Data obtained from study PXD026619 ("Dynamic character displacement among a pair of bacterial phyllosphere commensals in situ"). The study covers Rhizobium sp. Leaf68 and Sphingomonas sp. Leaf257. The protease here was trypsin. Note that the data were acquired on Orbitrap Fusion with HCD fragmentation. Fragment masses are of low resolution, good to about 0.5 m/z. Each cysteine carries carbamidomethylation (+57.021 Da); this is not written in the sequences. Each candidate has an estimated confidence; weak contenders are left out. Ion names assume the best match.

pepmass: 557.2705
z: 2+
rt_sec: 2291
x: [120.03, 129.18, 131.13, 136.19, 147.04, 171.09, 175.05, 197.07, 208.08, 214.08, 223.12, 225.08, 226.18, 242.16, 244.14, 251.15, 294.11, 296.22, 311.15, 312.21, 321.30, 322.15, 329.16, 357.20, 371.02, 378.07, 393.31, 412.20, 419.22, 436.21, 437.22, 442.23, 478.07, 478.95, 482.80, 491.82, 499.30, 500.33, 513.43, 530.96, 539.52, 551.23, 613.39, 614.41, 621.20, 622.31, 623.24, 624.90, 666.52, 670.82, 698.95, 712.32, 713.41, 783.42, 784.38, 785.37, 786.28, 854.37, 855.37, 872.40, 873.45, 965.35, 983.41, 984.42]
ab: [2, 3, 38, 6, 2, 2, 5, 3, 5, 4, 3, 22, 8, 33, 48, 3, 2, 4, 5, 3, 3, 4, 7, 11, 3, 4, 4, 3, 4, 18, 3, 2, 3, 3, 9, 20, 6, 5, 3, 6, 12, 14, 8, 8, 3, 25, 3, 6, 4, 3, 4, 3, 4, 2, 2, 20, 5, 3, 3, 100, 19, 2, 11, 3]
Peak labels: 175.05 y1 +R | 322.15 y2 +F | 436.21 y3 +N | 551.23 y4 +D | 622.31 y5 +A | 785.37 y6 +Y | 872.40 y7 +S | 242.16 b2 +LQ | 329.16 b3 +S | 419.22 y3-NH3 | 854.37 y7-H2O | 983.41 y8-NH3 | 491.82 y8-H2O²⁺ | 225.08 b2-NH3 | 311.15 b3-H2O | 214.08 a2 | 120.03 imm(F) | 136.19 imm(Y) | 437.22 y3 13C | 623.24 y5 13C | 786.28 y6 13C | 873.45 y7 13C | 984.42 y8-NH3 13C
Likeliest peptide: LQSYADNFR 99%
Molecular formula: C49H72N14O16
Error: +1.2 ppm
Matched intensity: 57%
Bond coverage: 7 of 8
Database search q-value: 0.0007
Neutral mass: 1112.526 Da
Order not shown by the fragments: L1-Q2